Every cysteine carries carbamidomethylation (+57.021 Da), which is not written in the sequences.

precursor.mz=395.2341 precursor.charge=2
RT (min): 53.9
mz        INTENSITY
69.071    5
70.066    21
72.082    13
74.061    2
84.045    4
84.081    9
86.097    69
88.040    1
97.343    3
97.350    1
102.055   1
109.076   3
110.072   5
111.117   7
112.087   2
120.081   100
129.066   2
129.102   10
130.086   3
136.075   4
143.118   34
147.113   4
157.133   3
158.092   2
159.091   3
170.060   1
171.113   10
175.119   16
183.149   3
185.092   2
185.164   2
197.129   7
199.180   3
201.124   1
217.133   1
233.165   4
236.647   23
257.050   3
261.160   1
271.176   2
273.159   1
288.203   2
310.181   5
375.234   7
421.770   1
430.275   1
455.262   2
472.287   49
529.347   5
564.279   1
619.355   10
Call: GLFPSLR - 99%
Mods: none | Monoisotopic mass: 788.4545 Da | Precursor error: -1.0 ppm | Matched intensity: 76% | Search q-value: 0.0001 | Protein's organism: Moorella thermoacetica
Ion assignments:
175.119 y1
288.203 y2
375.234 y3
472.287 y4
236.647 y4^2
619.355 y5
310.181 y5^2
171.113 b2
158.092 y1-NH3
271.176 y2-NH3
455.262 y4-NH3
143.118 a2
185.092 int. PS
201.124 int. SL
233.165 int. LF-CO
261.160 int. LF
70.066 imm. P
86.097 imm. L/I
112.087 imm. R-NH3
120.081 imm. F

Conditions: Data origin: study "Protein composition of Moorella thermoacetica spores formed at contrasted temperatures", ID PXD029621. Species sampled: Moorella thermoacetica ATCC 39073. Experimental condition: strain: ATCC 39073; material: spores; treatment: sporulation at 55 °C; medium: meat liver agar; extract: total spore protein extract. The digesting enzyme was trypsin. The instrument in this experiment was Exactive Plus; ions were fragmented by HCD.